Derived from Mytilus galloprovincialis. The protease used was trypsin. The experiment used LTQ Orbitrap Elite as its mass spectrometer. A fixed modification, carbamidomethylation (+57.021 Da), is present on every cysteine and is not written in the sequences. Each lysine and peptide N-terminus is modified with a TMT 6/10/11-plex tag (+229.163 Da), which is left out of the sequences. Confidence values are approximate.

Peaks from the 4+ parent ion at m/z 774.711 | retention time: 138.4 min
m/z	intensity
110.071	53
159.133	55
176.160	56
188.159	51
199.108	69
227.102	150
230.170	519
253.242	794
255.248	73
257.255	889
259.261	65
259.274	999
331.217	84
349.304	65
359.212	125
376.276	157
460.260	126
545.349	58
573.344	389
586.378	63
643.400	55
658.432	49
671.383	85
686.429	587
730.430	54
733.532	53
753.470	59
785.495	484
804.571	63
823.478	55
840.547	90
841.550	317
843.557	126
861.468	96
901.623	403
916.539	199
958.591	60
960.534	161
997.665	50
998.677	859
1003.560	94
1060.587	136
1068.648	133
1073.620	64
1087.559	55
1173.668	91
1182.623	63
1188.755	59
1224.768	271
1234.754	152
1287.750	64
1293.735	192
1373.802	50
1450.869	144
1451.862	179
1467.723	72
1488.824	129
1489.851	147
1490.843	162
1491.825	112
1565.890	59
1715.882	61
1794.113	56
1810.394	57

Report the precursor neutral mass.
The calculation (m/z − 1.00728) × 4 returns 3094.815 Da.

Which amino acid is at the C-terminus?
Residue: lysine (K).

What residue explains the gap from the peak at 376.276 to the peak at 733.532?
A gap of 357.256 fits lysine (K) with a TMT 6/10/11-plex tag, residue mass 357.258.

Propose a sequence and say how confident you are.
ETLLVMSGLKDPEPEPPAKK
Probability correct: 99%

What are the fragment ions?
376.276: y1; 733.532: y2; 804.571: y3; 901.623: y4; 998.677: y5; 1224.768: y7; 1450.869: y9; 1565.890: y10; 359.212: b1; 460.260: b2; 573.344: b3; 686.429: b4; 785.495: b5; 916.539: b6; 1003.560: b7; 1060.587: b8; 1173.668: b9; 823.478: b11^2; 331.217: a1; 545.349: a3; 658.432: a4; 586.378: int(LKD); 643.400: int(GLKD); 230.170: tag ion; 1451.862: y9 iso1

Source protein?
Uncharacterized protein (MGAL_10B086790, A0A8B6C5U0), residues 31 to 50 (shared; other genes: 1).

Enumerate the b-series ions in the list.
b1, b2, b3, b4, b5, b6, b7, b8, b9 and b11.

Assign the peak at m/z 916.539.
For m/z 916.539, the assignment is b6: the first 6 residues (ETLLVM), charge 1+.